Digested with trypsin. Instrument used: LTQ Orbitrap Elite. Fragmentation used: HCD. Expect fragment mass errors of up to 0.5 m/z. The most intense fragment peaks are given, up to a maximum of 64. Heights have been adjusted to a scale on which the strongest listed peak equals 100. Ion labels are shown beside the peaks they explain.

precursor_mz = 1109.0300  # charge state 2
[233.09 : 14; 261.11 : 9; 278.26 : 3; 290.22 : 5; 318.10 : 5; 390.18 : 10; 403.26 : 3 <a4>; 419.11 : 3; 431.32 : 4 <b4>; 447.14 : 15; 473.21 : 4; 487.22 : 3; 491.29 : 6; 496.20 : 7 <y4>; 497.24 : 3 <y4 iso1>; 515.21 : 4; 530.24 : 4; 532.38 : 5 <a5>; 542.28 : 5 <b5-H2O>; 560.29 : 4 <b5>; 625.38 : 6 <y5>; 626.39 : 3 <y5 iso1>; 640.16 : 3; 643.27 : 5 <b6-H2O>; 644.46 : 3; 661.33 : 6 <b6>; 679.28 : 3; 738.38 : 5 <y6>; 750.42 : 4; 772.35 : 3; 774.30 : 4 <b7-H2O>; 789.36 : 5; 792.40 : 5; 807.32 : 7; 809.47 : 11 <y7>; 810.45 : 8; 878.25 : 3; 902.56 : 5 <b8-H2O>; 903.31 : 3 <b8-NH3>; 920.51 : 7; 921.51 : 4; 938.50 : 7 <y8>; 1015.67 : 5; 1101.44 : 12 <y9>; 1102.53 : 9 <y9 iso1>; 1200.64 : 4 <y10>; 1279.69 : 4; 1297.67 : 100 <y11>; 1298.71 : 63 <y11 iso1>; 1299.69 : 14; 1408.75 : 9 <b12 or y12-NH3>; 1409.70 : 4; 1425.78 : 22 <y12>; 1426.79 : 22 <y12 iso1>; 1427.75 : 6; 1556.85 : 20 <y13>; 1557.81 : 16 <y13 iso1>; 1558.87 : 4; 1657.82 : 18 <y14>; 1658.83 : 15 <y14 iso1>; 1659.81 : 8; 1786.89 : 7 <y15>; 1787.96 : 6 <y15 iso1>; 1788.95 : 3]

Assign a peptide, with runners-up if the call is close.
* IGPYETMQPVYEAIESYAR (high)

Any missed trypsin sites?
No site was missed.

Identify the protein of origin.
Transcription activator effector binding (Ccel_3263, B8I0Z6, Ruminiclostridium cellulolyticum), residues 93 to 111.